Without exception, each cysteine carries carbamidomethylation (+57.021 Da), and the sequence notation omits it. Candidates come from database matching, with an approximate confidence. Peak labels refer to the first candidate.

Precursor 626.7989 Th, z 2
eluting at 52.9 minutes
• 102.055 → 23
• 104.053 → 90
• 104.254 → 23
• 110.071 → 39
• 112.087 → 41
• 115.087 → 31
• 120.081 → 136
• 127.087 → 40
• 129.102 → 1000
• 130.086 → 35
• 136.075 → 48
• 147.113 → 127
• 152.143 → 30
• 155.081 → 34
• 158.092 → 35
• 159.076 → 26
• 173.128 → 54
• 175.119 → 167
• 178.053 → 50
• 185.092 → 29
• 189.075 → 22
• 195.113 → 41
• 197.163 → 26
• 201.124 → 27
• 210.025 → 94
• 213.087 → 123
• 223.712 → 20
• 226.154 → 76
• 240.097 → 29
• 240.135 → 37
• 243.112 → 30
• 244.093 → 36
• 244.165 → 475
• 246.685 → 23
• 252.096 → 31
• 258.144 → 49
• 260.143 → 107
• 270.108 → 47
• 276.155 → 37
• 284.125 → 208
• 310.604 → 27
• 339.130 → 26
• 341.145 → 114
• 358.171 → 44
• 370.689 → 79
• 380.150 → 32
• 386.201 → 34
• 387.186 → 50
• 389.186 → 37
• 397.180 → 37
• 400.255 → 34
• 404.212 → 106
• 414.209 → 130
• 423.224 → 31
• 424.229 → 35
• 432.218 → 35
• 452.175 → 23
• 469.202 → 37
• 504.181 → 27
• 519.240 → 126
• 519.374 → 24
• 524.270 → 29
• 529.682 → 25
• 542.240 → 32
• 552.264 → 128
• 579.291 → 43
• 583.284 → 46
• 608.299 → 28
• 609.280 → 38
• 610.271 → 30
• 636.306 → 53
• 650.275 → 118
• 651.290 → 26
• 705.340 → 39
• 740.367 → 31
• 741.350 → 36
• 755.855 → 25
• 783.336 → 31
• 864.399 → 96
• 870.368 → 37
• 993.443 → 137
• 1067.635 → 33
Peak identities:
ion	m/z
immonium E	102.06
immonium M	104.05
y1-H2O	129.10
y1-NH3	130.09
y1	147.11
b2-NH3	243.11
y2-H2O	258.14
b2	260.14
y2	276.16
y3-H2O	386.20
y3-NH3	387.19
b3	389.19
y3	404.21
y4	519.24
y9-H2O²⁺	552.26
y5	650.28
y7	864.40
y8	993.44
Best match: MKETIMN[Deamidated]QEK (confidence 0.98)
Modifications: deamidation on N7; Theoretical neutral mass: 1251.5839 Da; Precursor mass error: -0.5 ppm; From protein: Transcription factor BTF3 (BTF3, P20290); Location: 45-54; Organism: Homo sapiens

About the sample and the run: Organism: Homo sapiens. Conditions of this sample: strain: primary erythroid progenitor (CFU-E) cells; material: whole cell lysate; clinical group: healthy donor; treatment: unstimulated, growth factor deprived; method: label-free LC-MS/MS, Q Exactive. Precursor fragmentation: HCD.